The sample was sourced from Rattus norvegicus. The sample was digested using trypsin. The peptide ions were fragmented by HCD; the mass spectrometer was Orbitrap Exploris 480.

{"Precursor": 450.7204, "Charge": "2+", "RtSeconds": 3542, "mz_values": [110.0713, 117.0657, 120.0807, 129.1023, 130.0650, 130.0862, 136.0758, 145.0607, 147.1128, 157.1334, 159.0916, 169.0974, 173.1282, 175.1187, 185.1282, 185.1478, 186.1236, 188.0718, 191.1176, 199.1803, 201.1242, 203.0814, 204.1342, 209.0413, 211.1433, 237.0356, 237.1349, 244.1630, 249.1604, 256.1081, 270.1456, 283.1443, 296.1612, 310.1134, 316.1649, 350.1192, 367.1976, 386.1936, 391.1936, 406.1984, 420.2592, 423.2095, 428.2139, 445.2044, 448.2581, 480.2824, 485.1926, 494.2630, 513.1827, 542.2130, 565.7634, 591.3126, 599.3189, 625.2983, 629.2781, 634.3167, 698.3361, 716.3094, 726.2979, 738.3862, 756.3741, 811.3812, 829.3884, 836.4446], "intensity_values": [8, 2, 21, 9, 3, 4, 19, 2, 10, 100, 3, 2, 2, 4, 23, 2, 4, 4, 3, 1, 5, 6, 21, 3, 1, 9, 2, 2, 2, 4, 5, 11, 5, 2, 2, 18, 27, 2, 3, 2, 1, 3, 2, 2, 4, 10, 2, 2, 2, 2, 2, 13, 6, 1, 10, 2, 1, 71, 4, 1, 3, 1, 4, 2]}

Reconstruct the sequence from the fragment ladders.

Taking the precursor at m/z 450.7204 with its charge of 2+, we get a neutral mass of 899.426 Da.

From a start of water plus a proton (19.018), the y ions read from the C-terminal end:
y1 147.1128: +128.0950 = K
y2 204.1342: +57.0214 = G
y3 367.1976: +163.0634 = Y
y4 480.2824: +113.0848 = L/I
y5 629.2781: +148.9957 = C(+45.99)
y6 716.3094: +87.0313 = S
y7 829.3884: +113.0790 = L/I
MH+ exceeds the last y ion by 71.05, corresponding to A

Matched to ALSC[+45.9877]LYGK, 899.424 Da calc. The masses do not tell L from I, so that choice is not read from the ladders.

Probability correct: 0.99
Peak annotations:
- a2, 157.1334
- y6, 716.3094
- y3, 367.1976
- b2, 185.1282
- y2, 204.1342
- Imm-Y, 136.0758
- internal LSC[+45.9877], 350.1192
- y5, 629.2781
- y4, 480.2824
- y1, 147.1128
- y1-H2O, 129.1023
- internal SC[+45.9877], 237.0356
- internal LS, 201.1242
- y7, 829.3884
- y1-NH3, 130.0862
- y2-H2O, 186.1236
- internal SC[+45.9877]-CO, 209.0413
- internal SC[+45.9877]LY, 513.1827
- internal LS-CO, 173.1282
- y7-H2O²⁺, 406.1984
- a3, 244.1630
- y7-H2O, 811.3812